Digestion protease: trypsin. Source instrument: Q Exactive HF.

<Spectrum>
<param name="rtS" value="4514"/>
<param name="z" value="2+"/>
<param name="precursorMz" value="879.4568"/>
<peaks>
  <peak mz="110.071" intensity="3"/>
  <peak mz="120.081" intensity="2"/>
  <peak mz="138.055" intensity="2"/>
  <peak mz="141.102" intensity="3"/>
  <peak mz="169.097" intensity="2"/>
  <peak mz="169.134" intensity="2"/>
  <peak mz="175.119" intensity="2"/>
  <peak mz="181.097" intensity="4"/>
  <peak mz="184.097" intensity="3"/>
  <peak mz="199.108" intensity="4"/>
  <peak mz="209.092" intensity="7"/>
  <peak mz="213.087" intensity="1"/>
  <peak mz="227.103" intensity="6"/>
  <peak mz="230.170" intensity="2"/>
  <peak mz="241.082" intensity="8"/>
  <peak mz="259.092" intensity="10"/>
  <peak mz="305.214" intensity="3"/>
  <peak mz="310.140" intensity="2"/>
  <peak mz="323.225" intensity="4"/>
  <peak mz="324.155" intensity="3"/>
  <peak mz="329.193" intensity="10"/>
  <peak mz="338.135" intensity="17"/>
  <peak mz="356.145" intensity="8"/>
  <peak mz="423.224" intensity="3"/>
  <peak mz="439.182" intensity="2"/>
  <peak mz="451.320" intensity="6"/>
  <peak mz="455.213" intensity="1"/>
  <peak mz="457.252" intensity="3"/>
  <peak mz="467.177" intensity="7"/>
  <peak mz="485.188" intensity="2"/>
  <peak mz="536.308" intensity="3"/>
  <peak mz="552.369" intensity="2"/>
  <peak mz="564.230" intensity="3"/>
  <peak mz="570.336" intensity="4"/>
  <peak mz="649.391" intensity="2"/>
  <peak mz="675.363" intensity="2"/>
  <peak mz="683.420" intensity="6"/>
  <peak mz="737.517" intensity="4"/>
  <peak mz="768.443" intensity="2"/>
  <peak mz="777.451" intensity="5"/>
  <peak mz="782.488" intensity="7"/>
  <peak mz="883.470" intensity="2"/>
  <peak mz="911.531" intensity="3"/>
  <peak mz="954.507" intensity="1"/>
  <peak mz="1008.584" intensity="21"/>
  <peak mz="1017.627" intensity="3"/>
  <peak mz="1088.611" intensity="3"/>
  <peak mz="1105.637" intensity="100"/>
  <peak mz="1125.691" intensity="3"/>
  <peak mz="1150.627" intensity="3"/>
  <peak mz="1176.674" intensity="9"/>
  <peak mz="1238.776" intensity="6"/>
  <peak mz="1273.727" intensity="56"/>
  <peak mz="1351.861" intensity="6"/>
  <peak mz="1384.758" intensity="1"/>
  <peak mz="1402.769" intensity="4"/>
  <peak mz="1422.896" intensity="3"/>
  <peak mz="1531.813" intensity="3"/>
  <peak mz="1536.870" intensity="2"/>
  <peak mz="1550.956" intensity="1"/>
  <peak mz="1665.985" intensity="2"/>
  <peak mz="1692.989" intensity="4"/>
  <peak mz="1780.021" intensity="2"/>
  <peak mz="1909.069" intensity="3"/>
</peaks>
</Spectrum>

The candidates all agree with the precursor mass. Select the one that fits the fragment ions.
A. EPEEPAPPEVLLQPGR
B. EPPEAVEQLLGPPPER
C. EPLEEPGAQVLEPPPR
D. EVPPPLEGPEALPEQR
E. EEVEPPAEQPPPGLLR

A, namely EPEEPAPPEVLLQPGR. Matching the b and y ions to the spectrum gives 16 for A, 4 for B, 3 for C, 2 for D and 2 for E.

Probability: 99%
Marked peaks: y1 175.119, y3 329.193, y4 457.252, y5 570.336, y6 683.420, y7 782.488, y8 911.531, y9 1008.584, y10 1105.637, y11 1176.674, y12 1273.727, y13 1402.769, y14 1531.813, b2 227.103, b3 356.145, b4 485.188, y10-17 1088.611, y13-18 1384.758, b2-18 209.092, b3-18 338.135, b4-18 467.177, b5-18 564.230, a2 199.108, int(PA-28) 141.102, int(PA) 169.097, int(EE-18) 241.082, int(EE) 259.092, int(PPE) 324.155, int(PPEV) 423.224, int(PPEVL) 536.308, int(PPEVLL) 649.391